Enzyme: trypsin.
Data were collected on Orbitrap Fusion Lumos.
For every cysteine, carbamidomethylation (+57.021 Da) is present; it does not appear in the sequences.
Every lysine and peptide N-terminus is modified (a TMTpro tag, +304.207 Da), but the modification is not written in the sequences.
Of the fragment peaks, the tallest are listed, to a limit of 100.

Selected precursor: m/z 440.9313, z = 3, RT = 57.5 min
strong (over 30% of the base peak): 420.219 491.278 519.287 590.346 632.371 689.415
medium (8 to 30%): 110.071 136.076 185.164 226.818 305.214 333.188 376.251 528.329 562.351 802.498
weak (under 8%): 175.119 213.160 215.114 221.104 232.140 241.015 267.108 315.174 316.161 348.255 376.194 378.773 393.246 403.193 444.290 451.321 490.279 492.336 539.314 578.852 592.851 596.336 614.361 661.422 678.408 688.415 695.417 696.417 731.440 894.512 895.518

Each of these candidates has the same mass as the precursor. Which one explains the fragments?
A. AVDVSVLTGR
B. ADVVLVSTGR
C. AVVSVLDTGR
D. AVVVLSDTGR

B fits best. Matched b and y ion counts: 8 for A, 12 for B, 5 for C and 4 for D.

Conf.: firm
Peak labels: 175.12: y1; 185.16: VL-CO internal; 213.16: VL internal; 215.11: y2-NH3; 232.14: y2; 305.21: cleaved tag; 315.17: y3-H2O; 316.16: y3-NH3; 333.19: y3; 348.26: a1; 376.25: b1; 403.19: y4-NH3; 420.22: y4; 491.28: b2; 519.29: y5; 562.35: a3; 590.35: b3; 614.36: y6-H2O; 632.37: y6; 661.42: a4; 689.42: b4; 731.44: y7; 802.50: b5